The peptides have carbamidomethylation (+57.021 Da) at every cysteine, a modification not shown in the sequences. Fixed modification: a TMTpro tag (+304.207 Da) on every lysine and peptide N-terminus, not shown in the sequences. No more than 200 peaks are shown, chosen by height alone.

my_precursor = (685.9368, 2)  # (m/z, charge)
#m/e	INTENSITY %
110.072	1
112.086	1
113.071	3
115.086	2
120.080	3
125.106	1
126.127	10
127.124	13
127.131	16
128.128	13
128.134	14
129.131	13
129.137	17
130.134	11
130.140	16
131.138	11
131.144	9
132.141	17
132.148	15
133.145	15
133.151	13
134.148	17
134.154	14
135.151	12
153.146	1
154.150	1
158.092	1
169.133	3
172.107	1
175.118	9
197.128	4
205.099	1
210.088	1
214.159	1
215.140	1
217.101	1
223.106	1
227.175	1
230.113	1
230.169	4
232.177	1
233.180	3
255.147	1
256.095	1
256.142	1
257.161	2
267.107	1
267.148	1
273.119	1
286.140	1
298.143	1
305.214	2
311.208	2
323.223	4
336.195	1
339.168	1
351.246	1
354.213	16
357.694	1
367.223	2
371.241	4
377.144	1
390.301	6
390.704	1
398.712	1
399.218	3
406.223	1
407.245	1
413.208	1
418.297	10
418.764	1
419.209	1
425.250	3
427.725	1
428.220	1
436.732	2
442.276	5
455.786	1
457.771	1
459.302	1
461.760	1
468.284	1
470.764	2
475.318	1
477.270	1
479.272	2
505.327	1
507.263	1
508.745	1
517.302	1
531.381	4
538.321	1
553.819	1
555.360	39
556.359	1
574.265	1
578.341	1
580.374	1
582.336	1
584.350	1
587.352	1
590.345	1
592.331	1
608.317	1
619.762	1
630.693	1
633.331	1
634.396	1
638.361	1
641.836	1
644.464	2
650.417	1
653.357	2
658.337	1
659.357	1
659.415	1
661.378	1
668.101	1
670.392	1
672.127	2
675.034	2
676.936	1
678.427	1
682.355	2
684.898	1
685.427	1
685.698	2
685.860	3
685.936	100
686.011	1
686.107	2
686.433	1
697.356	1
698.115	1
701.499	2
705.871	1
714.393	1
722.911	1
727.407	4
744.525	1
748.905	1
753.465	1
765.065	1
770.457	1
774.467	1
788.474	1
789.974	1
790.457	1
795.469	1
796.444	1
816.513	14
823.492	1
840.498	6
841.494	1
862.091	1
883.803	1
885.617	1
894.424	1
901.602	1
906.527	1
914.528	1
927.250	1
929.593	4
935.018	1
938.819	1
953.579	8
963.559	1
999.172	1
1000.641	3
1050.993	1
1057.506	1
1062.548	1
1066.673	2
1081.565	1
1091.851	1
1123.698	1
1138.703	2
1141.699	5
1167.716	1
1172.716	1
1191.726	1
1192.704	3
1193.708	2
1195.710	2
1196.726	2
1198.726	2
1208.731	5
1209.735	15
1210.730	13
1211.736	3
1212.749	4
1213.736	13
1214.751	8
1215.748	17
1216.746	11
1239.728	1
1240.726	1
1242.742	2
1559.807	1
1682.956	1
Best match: LLLGDLAPVR
Estimated probability: 99%
Formula: C57[13C]7H112N14[15N]2O16
Calculated monoisotopic mass: 1369.8618 Da
Mass error: -2.0 ppm
Share of listed intensity explained: 67%
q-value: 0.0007
Protein: ATP-binding cassette sub-family F member 3 (ABCF3, Q9NUQ8)
Residues: 537-546
Species: Homo sapiens
Precursor neutral mass: 1369.859 Da
Residues whose order the peaks leave open: P8-V9
Interpreted peaks: 112.086 [imm(R-NH3)]; 126.127 [reporter ion]; 127.124 [reporter ion]; 127.131 [reporter ion]; 128.128 [reporter ion]; 128.134 [reporter ion]; 129.131 [reporter ion]; 129.137 [reporter ion]; 130.134 [reporter ion]; 130.140 [reporter ion]; 131.138 [reporter ion]; 131.144 [reporter ion]; 132.141 [reporter ion]; 132.148 [reporter ion]; 133.145 [reporter ion]; 133.151 [reporter ion]; 134.148 [reporter ion]; 134.154 [reporter ion]; 135.151 [reporter ion]; 158.092 [y1-NH3]; 169.133 [PV-CO internal]; 175.118 [y1]; 197.128 [PV internal]; 227.175 [LL internal]; 257.161 [y2-NH3]; 286.140 [LGD internal]; 305.214 [intact tag]; 354.213 [y3-NH3]; 371.241 [y3]; 390.301 [a1]; 418.297 [b1]; 425.250 [y4-NH3]; 442.276 [y4]; 468.284 [y9-H2O 2+]; 531.381 [b2]; 555.360 [y5]; 556.359 [y5 isotope]; 644.464 [b3]; 653.357 [y6-NH3]; 670.392 [y6]; 676.936 [parent-H2O 2+]; 685.936 [parent 2+]; 686.433 [parent 2+ isotope]; 727.407 [y7]; 816.513 [b5]; 840.498 [y8]; 841.494 [y8 isotope]; 901.602 [a6]; 929.593 [b6]; 953.579 [y9]; 1000.641 [b7]

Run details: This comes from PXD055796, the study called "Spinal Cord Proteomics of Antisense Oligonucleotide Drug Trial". The sample is from Homo sapiens. Experimental condition: run type: fraction series; material: spinal cord tissue; extract: high-pH reversed-phase peptide fraction; fraction: 24. Cleavage enzyme: trypsin. Data were collected with HCD fragmentation on Orbitrap Astral.